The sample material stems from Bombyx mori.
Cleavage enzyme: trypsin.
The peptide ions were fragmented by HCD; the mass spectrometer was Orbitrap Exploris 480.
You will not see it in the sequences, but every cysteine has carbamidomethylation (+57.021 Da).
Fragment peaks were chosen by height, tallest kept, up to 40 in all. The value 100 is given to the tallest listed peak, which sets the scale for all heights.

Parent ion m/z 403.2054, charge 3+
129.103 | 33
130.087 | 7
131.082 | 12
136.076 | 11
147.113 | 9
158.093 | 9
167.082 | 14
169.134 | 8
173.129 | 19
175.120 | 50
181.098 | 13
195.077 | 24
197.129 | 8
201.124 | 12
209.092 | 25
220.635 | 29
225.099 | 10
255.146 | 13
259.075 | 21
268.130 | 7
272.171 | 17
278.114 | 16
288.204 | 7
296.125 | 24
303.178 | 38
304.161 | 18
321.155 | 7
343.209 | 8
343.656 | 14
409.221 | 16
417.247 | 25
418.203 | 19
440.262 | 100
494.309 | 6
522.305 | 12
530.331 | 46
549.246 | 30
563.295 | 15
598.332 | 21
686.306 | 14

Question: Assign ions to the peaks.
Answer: 175.120 [y1]; 303.178 [y3]; 418.203 [y4]; 549.246 [y5]; 686.306 [y6]; 343.656 [y6++]; 225.099 [b2]; 409.221 [b4]; 522.305 [b5]; 158.093 [y1-NH3]; 494.309 [a5]

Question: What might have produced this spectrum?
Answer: HSLALHMDGAR
Assignment confidence: 0.99
Runners-up: -

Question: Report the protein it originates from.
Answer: Aromatic amino acid beta-eliminating lyase/threonine aldolase domain-containing protein (A0A8R2AQI7), residues 166 to 176 (not unique: other genes encoding it, 1).

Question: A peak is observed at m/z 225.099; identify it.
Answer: Peak m/z 225.099 -> b2: the first 2 residues (HS), charge 1+.

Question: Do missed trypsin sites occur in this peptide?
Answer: Zero.

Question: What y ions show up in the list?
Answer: y1, y3, y4, y5 and y6.